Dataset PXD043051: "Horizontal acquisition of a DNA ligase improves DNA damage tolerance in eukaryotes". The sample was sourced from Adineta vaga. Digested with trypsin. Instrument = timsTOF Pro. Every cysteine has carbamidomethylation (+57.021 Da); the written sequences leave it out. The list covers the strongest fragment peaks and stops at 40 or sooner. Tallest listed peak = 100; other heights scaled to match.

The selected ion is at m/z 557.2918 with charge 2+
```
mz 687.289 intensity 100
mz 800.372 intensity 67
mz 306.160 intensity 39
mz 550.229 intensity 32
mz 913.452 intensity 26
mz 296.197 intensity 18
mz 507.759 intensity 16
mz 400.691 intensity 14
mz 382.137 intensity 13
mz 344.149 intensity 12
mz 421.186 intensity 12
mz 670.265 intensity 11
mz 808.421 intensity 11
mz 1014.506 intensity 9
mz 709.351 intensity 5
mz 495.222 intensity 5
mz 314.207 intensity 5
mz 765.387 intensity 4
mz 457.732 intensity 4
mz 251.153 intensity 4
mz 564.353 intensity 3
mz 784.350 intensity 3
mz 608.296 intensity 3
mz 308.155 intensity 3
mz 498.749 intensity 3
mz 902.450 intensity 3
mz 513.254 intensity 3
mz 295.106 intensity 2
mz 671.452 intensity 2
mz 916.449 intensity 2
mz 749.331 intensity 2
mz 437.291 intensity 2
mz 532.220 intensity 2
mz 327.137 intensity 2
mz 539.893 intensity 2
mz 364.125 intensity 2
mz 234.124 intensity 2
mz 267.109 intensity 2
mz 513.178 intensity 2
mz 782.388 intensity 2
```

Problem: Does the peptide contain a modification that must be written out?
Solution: No.

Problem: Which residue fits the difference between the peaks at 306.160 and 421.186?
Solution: The peaks are 115.026 apart, matching aspartate (D) with residue mass 115.027.

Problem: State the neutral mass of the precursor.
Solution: That works out to 1112.569 Da: (m/z − 1.00728) × 2.

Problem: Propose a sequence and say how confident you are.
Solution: VTIIHEDMR, 0.99

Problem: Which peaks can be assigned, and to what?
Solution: y4-NH3^2 = 267.11; b3-H2O = 296.20; y2 = 306.16; b3 = 314.21; y5^2 = 344.15; int HED-H2O = 364.13; int HED = 382.14; y6^2 = 400.69; y3 = 421.19; int IHED = 495.22; y8-H2O^2 = 498.75; y8^2 = 507.76; int HEDM = 513.18; y4-H2O = 532.22; y4 = 550.23; b5 = 564.35; y5-NH3 = 670.27; y5 = 687.29; y6 = 800.37; b7 = 808.42; y7 = 913.45; y8 = 1014.51